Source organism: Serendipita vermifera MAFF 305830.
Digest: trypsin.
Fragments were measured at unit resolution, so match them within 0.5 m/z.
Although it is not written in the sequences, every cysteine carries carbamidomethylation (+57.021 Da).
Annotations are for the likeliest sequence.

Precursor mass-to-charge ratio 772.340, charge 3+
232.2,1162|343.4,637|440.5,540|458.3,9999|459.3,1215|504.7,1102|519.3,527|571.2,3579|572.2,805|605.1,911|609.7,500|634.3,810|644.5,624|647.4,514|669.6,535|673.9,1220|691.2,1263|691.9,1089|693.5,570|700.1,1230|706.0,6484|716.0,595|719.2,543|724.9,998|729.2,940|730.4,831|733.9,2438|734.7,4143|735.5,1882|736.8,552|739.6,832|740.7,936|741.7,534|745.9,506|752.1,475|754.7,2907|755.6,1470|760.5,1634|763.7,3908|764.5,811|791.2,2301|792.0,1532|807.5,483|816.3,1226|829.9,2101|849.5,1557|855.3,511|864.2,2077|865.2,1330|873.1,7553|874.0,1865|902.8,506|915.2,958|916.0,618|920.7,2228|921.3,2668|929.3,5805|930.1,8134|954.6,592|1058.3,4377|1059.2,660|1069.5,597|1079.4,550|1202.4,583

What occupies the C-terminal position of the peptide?
Residue: arginine (R).

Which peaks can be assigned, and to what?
{"232.2": "y2 +GR", "458.3": "y4 +PE", "571.2": "y5 +L", "849.5": "y7 +DY", "1058.3": "y17++", "706.0": "y17+++", "1079.4": "b9", "605.1": "b10++ +E", "669.6": "b11++ +E", "733.9": "b12++ +E", "873.1": "b14++ +DY", "929.3": "b15++ +L", "343.4": "y3-H2O", "724.9": "b12-H2O++", "864.2": "b14-H2O++", "920.7": "b15-H2O++", "734.7": "y6 or y18+++", "760.5": "b7-H2O or y12-H2O++", "459.3": "y4 M+1", "572.2": "y5 M+1"}

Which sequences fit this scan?
ISPQQSHDWEEEDYLPEGR
Confidence in the match: fairly confident, 90%
Alternative assignments: none found